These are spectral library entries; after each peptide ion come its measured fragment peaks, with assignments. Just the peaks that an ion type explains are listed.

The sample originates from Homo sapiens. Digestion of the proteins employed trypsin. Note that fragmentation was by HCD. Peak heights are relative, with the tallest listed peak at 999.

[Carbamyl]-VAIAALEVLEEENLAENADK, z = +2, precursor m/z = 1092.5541
{115.086, 24} (a1)
{129.102, 36} (y1-H2O)
{130.086, 29} (y1-NH3)
{143.081, 62} (b1)
{147.112, 67} (y1)
{185.128, 30} (internal AI)
{214.118, 284} (b2)
{243.133, 19} (internal LE)
{256.165, 59} (internal AIA)
{262.139, 134} (y2)
{299.207, 99} (a3)
{314.170, 17} (internal ALE)
{327.202, 520} (b3)
{333.176, 117} (y3)
{385.207, 54} (internal AALE)
{398.238, 804} (b4)
{413.240, 17} (internal ALEV)
{430.197, 25} (y4-NH3)
{447.218, 275} (y4)
{469.276, 999} (b5)
{558.250, 40} (y5-H2O)
{559.239, 14} (y5-NH3)
{576.261, 214} (y5)
{582.359, 528} (b6)
{647.297, 256} (y6)
{711.401, 478} (b7)
{760.381, 72} (y7)
{810.469, 314} (b8)
{857.394, 18} (y8-NH3)
{874.424, 142} (y8)
{923.552, 83} (b9)
{985.461, 18} (y9-H2O)
{986.440, 19} (y9-NH3)
{1003.466, 134} (y9)
{1052.593, 25} (b10)
{1114.503, 22} (y10-H2O)
{1115.486, 24} (y10-NH3)
{1132.509, 176} (y10)
{1243.539, 46} (y11-H2O)
{1261.551, 274} (y11)
{1356.635, 18} (y12-H2O)
{1357.615, 27} (y12-NH3)
{1374.636, 241} (y12)
{1455.689, 14} (y13-H2O)
{1456.685, 18} (y13-NH3)
{1473.705, 129} (y13)
{1537.806, 54} (b14)
{1584.734, 22} (y14-H2O)
{1585.726, 25} (y14-NH3)
{1602.746, 122} (y14)
{1715.829, 49} (y15)
{1786.862, 33} (y16)
{1857.902, 25} (y17)
Confidence: 0.99

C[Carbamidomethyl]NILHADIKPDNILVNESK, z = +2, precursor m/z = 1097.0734
{234.145, 179} (y2)
{275.081, 370} (b2)
{324.130, 94} (internal HAD)
{327.130, 54} (internal PDN)
{345.177, 96} (y3-H2O)
{360.170, 157} (a3)
{363.187, 115} (y3)
{388.165, 781} (b3)
{437.215, 123} (internal LHAD)
{440.214, 68} (internal PDNI)
{460.203, 89} (y4-NH3)
{473.255, 53} (a4)
{477.230, 846} (y4)
{501.249, 230} (b4)
{553.298, 63} (internal PDNIL)
{576.299, 461} (y5)
{610.313, 228} (a5)
{621.281, 66} (b5-NH3)
{638.308, 597} (b5)
{652.367, 56} (internal PDNILV)
{681.350, 89} (a6)
{689.383, 341} (y6)
{709.345, 497} (b6)
{752.882, 53} (b13^2)
{802.472, 60} (y7)
{807.347, 91} (b7-NH3)
{809.426, 65} (b14^2)
{824.372, 846} (b7)
{846.950, 417} (y15^2)
{858.961, 82} (b15^2)
{903.493, 234} (y16^2)
{909.460, 95} (a8)
{915.983, 81} (b16^2)
{916.510, 367} (y8)
{920.430, 65} (b8-NH3)
{937.457, 700} (b8)
{960.035, 81} (y17^2)
{971.992, 64} (b17-NH3^2)
{980.502, 205} (b17^2)
{1024.018, 95} (b18^2)
{1048.529, 64} (b9-NH3)
{1065.553, 391} (b9)
{1088.067, 317} (prec-H2O^2)
{1088.561, 999} (prec-NH3^2)
{1110.579, 49} (y10-H2O)
{1111.569, 59} (y10-NH3)
{1128.589, 838} (y10)
{1256.685, 358} (y11)
{1277.630, 185} (b11)
{1369.770, 427} (y12)
{1484.796, 267} (y13)
{1504.758, 107} (b13)
{1555.833, 343} (y14)
{1617.843, 130} (b14)
{1692.892, 260} (y15)
{1716.912, 206} (b15)
{1805.980, 57} (y16)
Confidence: 0.99

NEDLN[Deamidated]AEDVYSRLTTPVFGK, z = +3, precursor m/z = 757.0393
{102.055, 198} (E immonium)
{120.081, 451} (F immonium)
{129.102, 236} (y1-H2O)
{130.086, 88} (y1-NH3)
{136.076, 182} (Y immonium)
{147.113, 79} (y1)
{169.133, 76} (internal PV-CO)
{186.124, 63} (y2-H2O)
{187.107, 86} (y2-NH3)
{197.129, 71} (internal PV)
{201.087, 43} (internal AE)
{201.123, 154} (internal DL-CO)
{204.134, 334} (y2)
{216.098, 393} (a2)
{226.083, 234} (b2-H2O)
{227.066, 151} (b2-NH3)
{229.117, 66} (internal DL)
{244.093, 622} (b2)
{247.143, 51} (internal VF)
{342.093, 55} (b3-NH3)
{351.203, 471} (y3)
{359.119, 567} (b3)
{547.322, 331} (y5)
{634.854, 77} (y11^2)
{648.368, 68} (y6)
{684.388, 129} (y12^2)
{741.899, 58} (y13^2)
{806.418, 219} (y14^2)
{841.936, 234} (y15^2)
{890.937, 65} (y16-NH3^2)
{899.459, 598} (y16^2)
{899.956, 999} (y16^2 M+1)
{955.992, 245} (y17^2)
{1013.517, 469} (y18^2)
Confidence: 0.99